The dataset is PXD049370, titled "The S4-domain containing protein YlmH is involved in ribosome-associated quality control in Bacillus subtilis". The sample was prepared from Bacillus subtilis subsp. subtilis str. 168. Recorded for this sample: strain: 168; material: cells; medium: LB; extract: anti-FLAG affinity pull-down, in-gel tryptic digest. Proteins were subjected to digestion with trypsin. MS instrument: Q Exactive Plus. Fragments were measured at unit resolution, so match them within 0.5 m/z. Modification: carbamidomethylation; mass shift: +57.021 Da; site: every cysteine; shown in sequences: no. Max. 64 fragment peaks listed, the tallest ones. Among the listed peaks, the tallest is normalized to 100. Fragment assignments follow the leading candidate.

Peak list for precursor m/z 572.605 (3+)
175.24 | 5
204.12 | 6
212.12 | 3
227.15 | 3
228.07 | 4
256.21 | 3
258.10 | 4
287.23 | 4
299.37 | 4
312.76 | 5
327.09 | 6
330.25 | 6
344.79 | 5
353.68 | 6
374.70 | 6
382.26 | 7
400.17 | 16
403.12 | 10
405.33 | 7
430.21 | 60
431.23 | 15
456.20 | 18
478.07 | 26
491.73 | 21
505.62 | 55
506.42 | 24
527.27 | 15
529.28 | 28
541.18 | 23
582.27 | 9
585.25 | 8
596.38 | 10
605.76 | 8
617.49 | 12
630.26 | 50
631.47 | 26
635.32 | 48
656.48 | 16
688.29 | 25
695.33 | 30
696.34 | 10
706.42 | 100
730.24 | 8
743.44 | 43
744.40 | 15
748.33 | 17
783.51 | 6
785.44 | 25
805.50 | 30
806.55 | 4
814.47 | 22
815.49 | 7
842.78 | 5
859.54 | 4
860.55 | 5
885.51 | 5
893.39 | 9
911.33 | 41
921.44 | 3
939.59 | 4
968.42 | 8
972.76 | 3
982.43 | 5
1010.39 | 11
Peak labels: 706.42 = y6, 505.62 = b8 2+, 635.32 = y5, 911.33 = b7, 805.50 = y7, 688.29 = y6-H2O, 785.44 = b13 2+, 541.18 = b9 2+, 456.20 = b7 2+, 748.33 = b6, 656.48 = b11 2+, 1010.39 = b8, 403.12 = y7 2+, 893.39 = b7-H2O, 585.25 = b5, 968.42 = y8, 605.76 = b10 2+, 405.33 = y3, 374.70 = b6 2+, 353.68 = y6 2+, 228.07 = b2, 806.55 = y7 M+1
Putative peptide: (ac)-GKEEVYYVAETEEK [75%]